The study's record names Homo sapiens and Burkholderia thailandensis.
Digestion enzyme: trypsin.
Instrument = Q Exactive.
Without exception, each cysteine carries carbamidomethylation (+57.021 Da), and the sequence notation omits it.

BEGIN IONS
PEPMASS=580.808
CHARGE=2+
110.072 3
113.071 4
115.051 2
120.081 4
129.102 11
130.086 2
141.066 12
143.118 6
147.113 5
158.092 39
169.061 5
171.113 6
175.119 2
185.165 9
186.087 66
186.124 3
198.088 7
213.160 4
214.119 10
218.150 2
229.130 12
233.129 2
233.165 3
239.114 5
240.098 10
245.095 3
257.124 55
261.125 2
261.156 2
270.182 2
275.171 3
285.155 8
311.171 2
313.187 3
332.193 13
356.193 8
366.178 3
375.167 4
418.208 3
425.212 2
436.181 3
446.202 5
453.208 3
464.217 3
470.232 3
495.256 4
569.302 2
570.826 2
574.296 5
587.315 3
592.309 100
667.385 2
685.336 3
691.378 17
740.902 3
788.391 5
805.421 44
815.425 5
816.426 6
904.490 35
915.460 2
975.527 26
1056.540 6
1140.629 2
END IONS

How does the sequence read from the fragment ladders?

At charge 2+, a precursor m/z of 580.808 gives a neutral mass of 1159.601 Da.

Stepping through the y ions from the C-terminus, beginning from water plus a proton (19.018):
y1 147.113: +128.095 = K
y2 218.150: +71.037 = A
y3 275.171: +57.021 = G
y4 332.193: +57.022 = G
y5 495.256: +163.063 = Y
y6 592.309: +97.053 = P
y7 691.378: +99.069 = V
y8 805.421: +114.043 = N
y9 904.490: +99.069 = V
y10 975.527: +71.037 = A
Intact peptide (MH+) less the final y ion: 185.08 = a gap that may be A + N, or G + Q (this step gives no order)

b ladder from the N-terminus, baseline proton = 1.007:
b2 186.087: +185.080 = a gap that may be A + N, or G + Q (this step gives no order)
b3 257.124: +71.037 = A
b4 356.193: +99.069 = V
b5 470.232: +114.039 = N
b6 569.302: +99.070 = V

So far the sequence reads {185.080}AVNVPYGGAK, with masses in place of the unread parts.

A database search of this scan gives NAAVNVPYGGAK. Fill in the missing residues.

NA weighs 185.080, for the gap of 185.080.
Whole peptide: calculated 1159.599 Da, measured 1159.601.

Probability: 99%
Matched peaks:
592.309 → y6
186.087 → b2
257.124 → b3
805.421 → y8
158.092 → a2
904.490 → y9
975.527 → y10
691.378 → y7
332.193 → y4
229.130 → a3
129.102 → y1-H2O
240.098 → b3-NH3
214.119 → int VN
356.193 → b4
285.155 → int AVN
143.118 → int AV-CO
171.113 → int AV
147.113 → y1
446.202 → int PYGGA
169.061 → b2-NH3
239.114 → b3-H2O
788.391 → y8-NH3
495.256 → y5
375.167 → int PYGG
275.171 → y3
186.124 → int VN-CO
313.187 → int VNV
470.232 → b5
453.208 → b5-NH3
130.086 → y1-NH3
569.302 → b6
233.129 → int PY-CO
261.125 → int PY
115.051 → int GG
218.150 → y2
311.171 → int NVP